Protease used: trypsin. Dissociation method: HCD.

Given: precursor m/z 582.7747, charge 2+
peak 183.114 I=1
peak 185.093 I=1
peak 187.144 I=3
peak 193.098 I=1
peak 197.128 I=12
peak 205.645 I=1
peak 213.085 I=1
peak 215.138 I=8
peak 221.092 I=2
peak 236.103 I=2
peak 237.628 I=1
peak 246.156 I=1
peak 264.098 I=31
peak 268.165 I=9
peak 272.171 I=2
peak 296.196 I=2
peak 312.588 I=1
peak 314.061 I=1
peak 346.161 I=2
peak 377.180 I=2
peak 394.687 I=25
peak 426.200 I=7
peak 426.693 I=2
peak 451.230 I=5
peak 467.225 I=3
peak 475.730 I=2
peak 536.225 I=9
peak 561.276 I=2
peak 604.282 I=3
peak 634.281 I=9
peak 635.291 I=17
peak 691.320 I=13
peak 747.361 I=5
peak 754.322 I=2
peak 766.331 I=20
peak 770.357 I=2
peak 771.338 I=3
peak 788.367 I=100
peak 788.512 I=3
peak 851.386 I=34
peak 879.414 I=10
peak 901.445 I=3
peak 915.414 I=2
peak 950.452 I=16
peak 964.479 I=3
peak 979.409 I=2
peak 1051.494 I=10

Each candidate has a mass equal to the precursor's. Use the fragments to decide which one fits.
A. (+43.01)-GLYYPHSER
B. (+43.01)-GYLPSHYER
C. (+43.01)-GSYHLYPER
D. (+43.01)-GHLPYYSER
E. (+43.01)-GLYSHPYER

(+43.01)-GYLPSHYER, candidate B. The b and y ions that match come to 3 for A, 10 for B, 0 for C, 0 for D and 4 for E.

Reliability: 99%
Marked peaks: y3 (467.225), y4 (604.282), y5 (691.320), y5²⁺ (346.161), y6 (788.367), y6²⁺ (394.687), y7 (901.445), y7²⁺ (451.230), b2 (264.098), b3 (377.180), y6-H2O (770.357), y6-NH3 (771.338), a2 (236.103), internal PS (185.093)